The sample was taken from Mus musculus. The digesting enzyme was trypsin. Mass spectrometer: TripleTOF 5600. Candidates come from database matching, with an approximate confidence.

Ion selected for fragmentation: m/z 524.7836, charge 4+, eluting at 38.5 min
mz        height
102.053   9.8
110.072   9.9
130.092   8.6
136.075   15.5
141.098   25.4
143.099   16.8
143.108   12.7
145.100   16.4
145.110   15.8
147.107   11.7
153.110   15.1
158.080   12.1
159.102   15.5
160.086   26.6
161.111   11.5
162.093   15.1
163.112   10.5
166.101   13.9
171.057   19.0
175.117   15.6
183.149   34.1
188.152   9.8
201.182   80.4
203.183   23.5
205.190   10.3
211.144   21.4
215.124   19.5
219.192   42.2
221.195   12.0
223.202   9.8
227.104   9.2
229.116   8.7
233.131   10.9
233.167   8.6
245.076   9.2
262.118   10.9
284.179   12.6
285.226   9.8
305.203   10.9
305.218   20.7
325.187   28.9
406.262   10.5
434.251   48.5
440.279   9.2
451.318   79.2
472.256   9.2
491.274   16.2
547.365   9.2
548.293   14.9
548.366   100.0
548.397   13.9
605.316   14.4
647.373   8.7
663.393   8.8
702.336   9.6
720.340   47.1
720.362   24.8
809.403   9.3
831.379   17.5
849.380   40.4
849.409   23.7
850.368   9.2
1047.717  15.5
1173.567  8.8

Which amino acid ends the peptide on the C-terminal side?
Residue: lysine (K).

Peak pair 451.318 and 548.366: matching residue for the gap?
Subtraction gives 97.048, which matches the residue mass of proline (P) (97.053).

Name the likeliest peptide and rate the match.
(+304.21)-EGGGDEPLNFLDPK(+304.21) (prob. 99%)

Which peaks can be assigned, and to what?
- 548.366: y2
- 451.318: y1
- 434.251: b1
- 720.340: b5
- 849.380: b6
- 325.187: internal PLN
- 831.379: b6-H2O
- 491.274: b2
- 548.293: b3
- 605.316: b4
- 406.262: a1
- 102.053: immonium E
- 702.336: b5-H2O
- 663.393: y3
- 1173.567: b9

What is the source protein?
RRP12-like protein (Rrp12, Q6P5B0), residues 1110 to 1123.

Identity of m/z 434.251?
m/z 434.251 represents b1, namely the first residue (E), charge 1+.

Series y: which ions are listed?
y1, y2 and y3.